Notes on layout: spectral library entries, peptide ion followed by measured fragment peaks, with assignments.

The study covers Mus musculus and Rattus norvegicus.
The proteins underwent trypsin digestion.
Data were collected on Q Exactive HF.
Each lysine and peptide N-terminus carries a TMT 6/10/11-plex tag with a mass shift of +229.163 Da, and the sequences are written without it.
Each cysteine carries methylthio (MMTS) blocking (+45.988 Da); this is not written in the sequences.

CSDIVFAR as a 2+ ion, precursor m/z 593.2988
112.086	3	imm R-NH3
114.066	4	?
115.086	7	?
116.070	8	?
120.076	2	?
120.080	48	imm F
122.009	5	?
144.207	2	?
149.044	3	?
158.091	18	y1-NH3
167.054	4	?
173.149	3	?
175.118	37	y1
185.164	2	?
186.152	8	?
188.158	5	?
191.117	5	?
200.880	3	?
201.122	2	int DI-CO
203.065	3	int SD
229.117	2	int DI
229.128	12	y2-NH3
230.169	41	tag ion
239.093	11	?
266.997	3	?
268.976	9	?
273.211	8	?
285.008	34	?
299.059	12	?
314.252	2	?
315.257	3	?
343.252	3	?
344.973	4	?
352.060	3	?
355.068	29	?
376.194	9	y3-NH3
376.273	3	?
379.164	11	b1
418.992	11	?
438.203	3	a2
458.020	3	?
466.198	3	b2
509.238	10	?
581.223	100	b3
605.373	26	y5
694.307	23	b4
715.397	5	?
793.374	27	b5
940.442	11	b6
956.426	5	?
1011.470	3	b7
1027.465	8	?
1028.463	20	?
1031.478	17	?
Est. probability: 99%

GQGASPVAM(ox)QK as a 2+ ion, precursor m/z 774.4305
169.132	3	?
186.152	1	?
230.169	21	tag ion
259.195	1	a1
287.190	5	b1
376.273	4	y1
387.252	5	a2
415.248	6	b2
472.269	7	b3
504.330	1	y2
515.310	8	a4
543.306	8	b4
587.368	1	y3-CH4SO
602.343	4	a5
612.327	1	b5-H2O
630.336	9	b5
658.404	3	y4-CH4SO
699.903	2	?
733.426	3	?
733.919	2	?
741.930	11	?
742.431	100	precursor-CH4SO++
766.418	1	?
798.460	2	a7
826.458	4	b7
854.525	3	y6-CH4SO
897.491	3	b8
918.517	1	y6
1069.613	1	y9-CH4SO
1133.608	1	y9
1326.730	3	?
1327.734	3	?
1390.728	2	?
1391.729	3	?
1393.745	1	?
Est. probability: 99%

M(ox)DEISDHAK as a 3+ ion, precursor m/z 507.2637
110.071	100	imm H
112.086	3	?
115.086	3	?
116.070	3	?
120.080	17	?
175.118	18	?
186.152	6	?
209.102	4	?
230.169	67	tag ion
253.092	8	?
286.149	8	?
292.688	31	y3++
301.206	6	?
304.159	11	?
350.201	6	y4++
351.729	9	?
363.198	5	?
374.221	8	?
376.273	49	y1
385.212	5	?
393.717	8	y5++
400.228	3	?
428.232	38	b2-CH4SO
434.659	6	?
440.660	9	?
446.659	10	?
447.310	77	y2
449.664	10	?
450.258	8	y6++
455.665	13	?
456.230	6	?
456.640	3	?
457.764	5	?
461.664	8	?
464.670	7	?
465.645	6	?
470.670	8	?
473.674	6	?
477.264	8	?
479.676	3	?
479.927	17	?
485.930	75	precursor-CH4SO+++
491.242	6	?
492.229	7	b2
501.593	6	?
505.241	6	?
523.795	6	?
529.280	15	?
557.274	30	b3-CH4SO
584.370	10	y3
621.273	12	b3
642.366	4	?
649.329	3	?
651.336	6	?
670.356	6	b4-CH4SO
681.898	6	?
682.399	17	?
683.903	14	?
699.395	7	y4
757.389	7	b5-CH4SO
786.428	6	y5
819.473	6	?
872.416	31	b6-CH4SO
936.415	16	b6
Est. probability: 99%

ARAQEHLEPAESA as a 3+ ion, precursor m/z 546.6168
110.068	2	?
110.071	39	imm H
116.070	2	?
141.101	11	int PA-CO
158.091	2	?
159.075	4	y2-H2O
169.096	14	int PA
175.118	10	?
177.086	24	y2
188.158	3	?
199.070	3	?
209.090	2	int EP-H2O
221.102	2	?
227.101	3	int EP
230.169	26	tag ion
251.148	2	int HL
270.107	3	?
273.211	2	a1
288.201	7	?
298.138	15	int EPA
301.206	2	b1
312.154	2	?
314.706	3	?
328.705	2	b4++
331.217	2	?
351.869	2	?
376.273	15	?
378.728	2	?
379.227	31	?
385.170	3	int PAES
388.879	4	?
393.224	20	b5++
415.284	3	?
421.231	27	?
440.279	7	b2-NH3
444.909	4	?
447.756	26	?
457.207	2	?
457.307	2	b2
461.754	50	b6++
474.216	2	y5
511.315	4	b3-NH3
515.287	9	?
518.294	26	b7++
525.949	2	?
528.341	3	b3
568.818	12	?
574.308	3	b8-NH3++
574.805	3	b8-NH3++ isotope
582.817	100	b8++
601.385	3	?
631.342	15	b9++
639.373	7	b4-NH3
653.366	3	?
666.861	26	b10++
716.409	3	?
717.387	3	?
731.381	14	b11++
757.449	9	a5
768.414	8	b5-NH3
785.443	14	b5
804.391	4	?
922.498	3	b6
1164.621	3	b8
Est. probability: 99%

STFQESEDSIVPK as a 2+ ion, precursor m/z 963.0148
173.148	7	?
230.168	50	tag ion
289.206	5	a1
299.061	6	?
317.199	19	b1
360.618	6	?
374.220	7	?
473.326	100	y2
537.320	7	a3
565.316	8	b3
693.374	8	b4
772.514	9	y5
822.411	8	b5
954.002	10	precursor-H2O++
955.006	12	?
1452.697	23	b11
Est. probability: 99%

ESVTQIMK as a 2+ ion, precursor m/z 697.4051
110.071	56	?
112.086	3	?
116.070	4	?
120.080	4	?
136.075	3	?
156.122	3	?
158.092	4	?
159.112	3	?
173.149	3	?
175.118	21	?
176.159	3	?
186.152	9	?
188.159	11	?
212.102	4	?
230.112	4	?
230.169	100	tag ion
248.179	4	?
266.691	7	?
273.210	3	?
301.242	11	?
313.205	3	?
329.236	16	?
331.216	14	a1
359.211	19	b1
376.273	24	y1
418.249	9	a2
426.291	3	?
446.240	14	b2
468.277	9	?
496.788	8	?
499.342	12	?
507.314	11	y2
512.375	4	?
517.316	4	a3
540.368	4	?
545.312	4	b3
600.390	10	?
611.405	7	?
618.354	3	?
620.400	8	y3
628.385	29	?
633.835	16	?
646.357	7	b4
665.835	15	?
665.901	40	?
688.402	3	precursor-H2O++
691.007	3	?
713.468	3	?
741.466	28	?
748.455	4	y4
774.416	9	b5
810.955	3	?
849.504	7	y5
887.505	3	b6
913.344	3	?
958.532	3	?
967.525	3	?
1035.607	4	y7
1097.434	9	?
1154.452	7	?
1211.479	11	?
1235.688	7	?
1236.684	16	?
1238.696	12	?
Est. probability: 99%